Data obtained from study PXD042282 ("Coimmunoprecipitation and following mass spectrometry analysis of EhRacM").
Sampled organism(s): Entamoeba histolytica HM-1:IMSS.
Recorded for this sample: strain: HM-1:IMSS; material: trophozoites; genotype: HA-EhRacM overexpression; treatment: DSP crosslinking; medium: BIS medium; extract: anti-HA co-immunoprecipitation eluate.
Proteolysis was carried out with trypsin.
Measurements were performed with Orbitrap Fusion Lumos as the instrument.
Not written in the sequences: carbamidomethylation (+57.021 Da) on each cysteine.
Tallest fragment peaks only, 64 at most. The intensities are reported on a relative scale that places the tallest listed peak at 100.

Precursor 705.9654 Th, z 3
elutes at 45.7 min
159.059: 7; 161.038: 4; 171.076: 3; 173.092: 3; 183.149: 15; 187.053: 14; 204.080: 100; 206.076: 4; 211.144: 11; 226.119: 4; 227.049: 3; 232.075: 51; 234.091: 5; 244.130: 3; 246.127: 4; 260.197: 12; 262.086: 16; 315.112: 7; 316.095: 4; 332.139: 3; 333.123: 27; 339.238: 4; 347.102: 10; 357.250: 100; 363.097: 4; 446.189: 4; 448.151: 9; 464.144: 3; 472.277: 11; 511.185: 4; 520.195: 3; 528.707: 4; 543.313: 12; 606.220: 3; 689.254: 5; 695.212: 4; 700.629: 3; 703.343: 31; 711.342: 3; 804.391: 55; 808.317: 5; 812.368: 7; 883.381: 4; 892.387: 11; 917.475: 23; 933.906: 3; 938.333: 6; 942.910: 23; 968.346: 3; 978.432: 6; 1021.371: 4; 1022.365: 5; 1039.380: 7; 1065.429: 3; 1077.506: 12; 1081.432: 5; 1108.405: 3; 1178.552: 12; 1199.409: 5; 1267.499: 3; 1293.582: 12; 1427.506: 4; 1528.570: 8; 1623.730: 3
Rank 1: CATCSDKDTCLTCADPLK
How sure: very strong, 99%
Mods: only the fixed ones; Elemental formula: C82H138N24O33S4; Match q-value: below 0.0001; Species: Entamoeba histolytica; Order not fixed by the main ion series: S5-D6, L17-K18
What each peak is: 260.197 y2, 357.250 y3, 472.277 y4, 543.313 y5, 703.343 y6, 804.391 y7, 917.475 y8, 1077.506 y9, 1178.552 y10, 1293.582 y11, 711.342 y12 2+, 1623.730 y14, 812.368 y14 2+, 892.387 y15 2+, 942.910 y16 2+, 978.432 y17 2+, 232.075 b2, 333.123 b3, 695.212 b6, 938.333 b8, 1039.380 b9, 520.195 b9 2+, 1199.409 b10, 339.238 y3-H2O, 883.381 y15-H2O 2+, 933.906 y16-H2O 2+, 315.112 b3-H2O, 1021.371 b9-H2O, 511.185 b9-H2O 2+, 204.080 a2, 173.092 internal AT, 183.149 internal PL-CO, 211.144 internal PL, 234.091 internal TC-CO, 244.130 internal DK, 262.086 internal TC, 347.102 internal CAD, 363.097 internal CSD, 446.189 internal SDKD, 448.151 internal TCAD, 464.144 internal TCSD